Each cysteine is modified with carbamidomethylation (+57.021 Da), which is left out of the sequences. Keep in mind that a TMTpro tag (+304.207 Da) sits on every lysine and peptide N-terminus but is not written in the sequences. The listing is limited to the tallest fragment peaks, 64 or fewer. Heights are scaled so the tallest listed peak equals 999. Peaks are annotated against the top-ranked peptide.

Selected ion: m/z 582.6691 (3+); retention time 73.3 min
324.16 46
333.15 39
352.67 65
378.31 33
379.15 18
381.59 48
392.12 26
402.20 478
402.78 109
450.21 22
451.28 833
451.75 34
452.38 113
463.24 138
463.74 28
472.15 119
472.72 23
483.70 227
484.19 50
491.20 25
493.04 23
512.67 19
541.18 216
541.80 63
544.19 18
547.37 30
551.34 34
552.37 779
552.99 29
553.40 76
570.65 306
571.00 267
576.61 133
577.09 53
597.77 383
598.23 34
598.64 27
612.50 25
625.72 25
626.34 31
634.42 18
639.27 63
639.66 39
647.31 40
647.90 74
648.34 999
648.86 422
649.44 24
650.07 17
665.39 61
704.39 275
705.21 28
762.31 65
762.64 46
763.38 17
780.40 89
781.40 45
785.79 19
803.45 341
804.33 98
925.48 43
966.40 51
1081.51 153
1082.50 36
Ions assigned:
451.28  y1
552.37  y2
665.39  y3
780.40  y4
472.15  y5(2+)
704.39  b5
352.67  b5(2+)
803.45  b6
402.20  b6(2+)
483.70  b7(2+)
1081.51  b8
541.18  b8(2+)
597.77  b9(2+)
648.34  b10(2+)
925.48  y5-H2O
463.24  y5-H2O(2+)
576.61  precursor-H2O(3+)
705.21  b5+i
781.40  y4+i
804.33  b6+i
1082.50  b8+i
Candidates: {"DVGGAVYDLTK": 0.99}
PTMs: only the fixed ones
Molecular formula: C66[13C]14H130N14[15N]4O24
Monoisotopic mass: 1744.9856 Da
Precursor error: -0.1 ppm
Explained intensity: 68%
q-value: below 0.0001
Source protein: Nucleoside ABC transporter, periplasmic nucleoside-binding protein (KY5_5017, A0A291QF21)
Residues: 292-302
Species: Streptomyces formicae
Neutral mass: 1744.985 Da

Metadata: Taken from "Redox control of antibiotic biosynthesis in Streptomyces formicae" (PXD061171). Origin (species): Streptomyces formicae. Recorded for this sample: material: whole-cell biomass; medium: SFM agar; time: 5 days growth. For digestion, trypsin was used. Instrument: Orbitrap Eclipse, CID. The fragment scans are low resolution (about ±0.5 m/z).